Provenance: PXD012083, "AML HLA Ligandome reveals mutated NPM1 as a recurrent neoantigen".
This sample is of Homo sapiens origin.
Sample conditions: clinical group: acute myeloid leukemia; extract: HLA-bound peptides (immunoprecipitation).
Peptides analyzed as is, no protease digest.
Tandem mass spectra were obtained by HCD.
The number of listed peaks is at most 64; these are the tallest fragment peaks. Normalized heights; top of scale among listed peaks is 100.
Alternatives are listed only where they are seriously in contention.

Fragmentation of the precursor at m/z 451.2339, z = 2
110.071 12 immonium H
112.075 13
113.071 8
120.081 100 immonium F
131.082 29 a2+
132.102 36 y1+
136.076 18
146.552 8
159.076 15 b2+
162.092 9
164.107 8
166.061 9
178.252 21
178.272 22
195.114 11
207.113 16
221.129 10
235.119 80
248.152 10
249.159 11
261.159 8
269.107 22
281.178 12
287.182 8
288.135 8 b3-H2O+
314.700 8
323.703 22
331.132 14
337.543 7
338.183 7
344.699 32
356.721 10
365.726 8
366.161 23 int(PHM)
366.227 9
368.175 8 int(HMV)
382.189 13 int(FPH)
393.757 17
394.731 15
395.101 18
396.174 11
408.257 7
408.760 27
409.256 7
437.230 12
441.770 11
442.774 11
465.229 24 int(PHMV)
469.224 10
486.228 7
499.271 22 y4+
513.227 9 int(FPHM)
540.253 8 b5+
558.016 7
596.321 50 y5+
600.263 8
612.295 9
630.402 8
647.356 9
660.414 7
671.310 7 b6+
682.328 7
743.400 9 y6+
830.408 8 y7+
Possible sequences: {"ASFPHMVL": 0.99}
Mods: none; Share of listed intensity explained: 38%; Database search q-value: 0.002; Neutral mass: 900.453 Da; Order taken from the database: none